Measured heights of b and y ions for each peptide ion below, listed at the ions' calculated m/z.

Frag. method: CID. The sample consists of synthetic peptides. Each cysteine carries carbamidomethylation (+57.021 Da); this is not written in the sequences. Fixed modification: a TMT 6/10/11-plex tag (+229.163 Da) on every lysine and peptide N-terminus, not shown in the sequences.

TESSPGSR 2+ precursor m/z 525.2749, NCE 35
175.12 19 [y1]
262.15 2 [y2]
331.22 13 [b1]
416.23 29 [y4]
460.26 54 [b2]
503.26 38 [y5]
547.29 19 [b3]
590.29 68 [y6]
634.32 100 [b4]
719.33 28 [y7]
731.38 1 [b5]
788.40 24 [b6]
875.43 40 [b7]

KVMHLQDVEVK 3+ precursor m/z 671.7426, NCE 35
294.22 2 [b1^2]
343.75 5 [b2^2]
352.23 2 [y4^2]
376.28 14 [y1]
409.27 9 [b3^2]
409.74 3 [y5^2]
473.77 3 [y6^2]
475.34 20 [y2]
477.80 52 [b4^2]
534.34 47 [b5^2]
587.43 5 [b1]
598.37 44 [b6^2]
604.39 24 [y3]
655.89 100 [b7^2]
664.37 3 [y9^2]
686.50 3 [b2]
703.46 34 [y4]
705.42 29 [b8^2]
713.90 1 [y10^2]
769.94 41 [b9^2]
817.54 10 [b3]
818.48 27 [y5]
819.48 23 [b10^2]
946.54 16 [y6]
954.60 6 [b4]
1059.62 8 [y7]
1067.68 2 [b5]
1196.68 2 [y8]

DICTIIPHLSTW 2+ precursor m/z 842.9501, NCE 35
306.14 2 [y2]
345.20 2 [b1]
506.26 2 [y4]
590.32 33 [b8^2]
618.31 2 [b3]
643.32 4 [y5]
646.87 22 [b9^2]
690.38 18 [b10^2]
719.36 9 [b4]
740.37 67 [y6]
740.91 15 [b11^2]
832.44 13 [b5]
853.46 3 [y7]
945.53 100 [b6]
1042.58 2 [b7]
1179.64 4 [b8]
1227.62 1 [y10]
1292.72 2 [b9]
1340.70 2 [y11]

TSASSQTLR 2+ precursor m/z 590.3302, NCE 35
175.12 25 [y1]
259.16 3 [y4^2]
288.20 10 [y2]
331.22 31 [b1]
389.25 8 [y3]
418.25 20 [b2]
425.22 7 [y8^2]
489.29 32 [b3]
517.31 8 [y4]
576.32 44 [b4]
604.34 14 [y5]
663.35 27 [b5]
691.37 29 [y6]
762.41 32 [y7]
791.41 59 [b6]
849.44 100 [y8]
892.46 80 [b7]
1005.54 58 [b8]

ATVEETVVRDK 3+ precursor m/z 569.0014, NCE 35
301.21 7 [b1]
324.21 3 [y3^2]
373.74 4 [y4^2]
376.28 34 [y1]
402.26 7 [b2]
423.27 4 [y5^2]
473.80 100 [y6^2]
491.30 30 [y2]
501.32 14 [b3]
538.32 66 [y7^2]
602.84 7 [y8^2]
607.85 17 [b9^2]
630.37 63 [b4]
652.37 11 [y9^2]
665.36 42 [b10^2]
702.90 36 [y10^2]
746.47 1 [y4]
759.41 55 [b5]
860.46 14 [b6]
959.52 7 [b7]
1058.59 3 [b8]
1075.63 3 [y7]

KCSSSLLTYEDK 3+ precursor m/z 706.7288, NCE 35
376.28 33 [y1]
561.32 100 [b6^2]
617.87 100 [b7^2]
620.35 33 [y3]
668.39 100 [b8^2]
783.41 33 [y4]
871.96 33 [b11^2]
884.46 67 [y5]

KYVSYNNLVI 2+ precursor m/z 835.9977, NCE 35
550.33 1 [b5^2]
587.43 2 [b1]
607.35 7 [b6^2]
664.37 64 [b7^2]
720.92 75 [b8^2]
750.49 2 [b2]
770.45 100 [b9^2]
849.56 2 [b3]
936.59 1 [b4]
1099.66 1 [b5]
1213.70 1 [b6]

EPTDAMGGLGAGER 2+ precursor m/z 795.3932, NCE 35
358.69 1 [y8^2]
359.21 37 [b1]
361.18 1 [y3]
432.22 1 [y4]
456.27 2 [b2]
489.24 3 [y5]
557.31 2 [b3]
602.33 2 [y6]
616.29 2 [y13^2]
659.35 4 [y7]
672.34 76 [b4]
716.37 12 [y8]
743.38 9 [b5]
847.41 8 [y9]
874.42 7 [b6]
918.45 100 [y10]
931.44 4 [b7]
988.46 8 [b8]
1033.47 6 [y11]
1101.54 8 [b9]
1134.52 3 [y12]
1158.57 4 [b10]
1229.60 5 [b11]
1231.57 80 [y13]
1286.62 1 [b12]
1415.67 8 [b13]

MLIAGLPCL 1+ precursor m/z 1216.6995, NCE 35
361.21 2 [b1]
389.19 2 [y3]
474.29 11 [b2]
559.29 2 [y5]
587.38 16 [b3]
630.33 1 [y6]
658.42 19 [b4]
715.44 50 [b5]
743.41 1 [y7]
828.52 100 [b6]
1085.60 26 [b8]

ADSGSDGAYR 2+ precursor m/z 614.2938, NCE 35
175.12 2 [y1]
301.21 7 [b1]
416.23 37 [b2]
466.24 100 [y4]
503.27 4 [b3]
560.29 9 [b4]
581.27 9 [y5]
647.32 4 [b5]
668.30 1 [y6]
725.32 4 [y7]
762.35 98 [b6]
812.35 44 [y8]
819.37 7 [b7]
890.41 20 [b8]
927.38 7 [y9]
1053.47 10 [b9]

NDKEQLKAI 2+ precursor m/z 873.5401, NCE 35
344.21 3 [b1]
401.27 2 [y5^2]
459.24 20 [b2]
465.79 2 [y6^2]
473.27 3 [b4^2]
537.30 2 [b5^2]
560.40 15 [y3]
593.85 4 [b6^2]
644.42 100 [y7^2]
673.48 8 [y4]
701.94 10 [y8^2]
772.47 54 [b7^2]
801.54 21 [y5]
807.99 78 [b8^2]
816.50 55 [b3]
930.58 5 [y6]
945.54 11 [b4]
1073.60 11 [b5]
1186.68 14 [b6]
1287.84 18 [y7]
1402.87 1 [y8]

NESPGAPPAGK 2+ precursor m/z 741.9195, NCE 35
344.21 6 [b1]
349.72 3 [y5^2]
376.28 5 [y1]
433.30 9 [y2]
462.28 2 [y8^2]
473.26 26 [b2]
504.33 4 [y3]
505.80 3 [y9^2]
560.29 41 [b3]
570.32 2 [y10^2]
601.39 7 [y4]
657.34 4 [b4]
698.44 100 [y5]
714.36 13 [b5]
769.48 5 [y6]
785.40 57 [b6]
826.50 5 [y7]
882.45 4 [b7]
923.55 34 [y8]
979.50 1 [b8]
1010.58 19 [y9]
1050.54 4 [b9]
1107.56 1 [b10]
1139.63 2 [y10]

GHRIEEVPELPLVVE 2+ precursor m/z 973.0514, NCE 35
525.80 3 [b7^2]
556.33 11 [y5]
574.32 1 [b8^2]
638.85 26 [b9^2]
669.42 3 [y6]
693.44 1 [b4]
695.39 40 [b10^2]
743.91 30 [b11^2]
800.46 100 [b12^2]
822.48 6 [b5]
849.99 76 [b13^2]
895.51 16 [y8]
899.52 67 [b14^2]
951.52 15 [b6]
994.58 1 [y9]
1050.59 47 [b7]
1276.68 13 [b9]
1389.77 35 [b10]
1599.91 2 [b12]
1698.97 1 [b13]

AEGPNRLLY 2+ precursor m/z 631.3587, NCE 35
295.17 6 [y2]
301.21 18 [b1]
408.25 4 [y3]
427.74 60 [b6^2]
430.25 63 [b2]
484.28 35 [b7^2]
487.27 20 [b3]
540.82 100 [b8^2]
564.35 5 [y4]
584.32 2 [b4]
698.37 9 [b5]
775.45 9 [y6]
832.47 76 [y7]
854.47 2 [b6]
961.51 21 [y8]
967.55 3 [b7]
1080.64 1 [b8]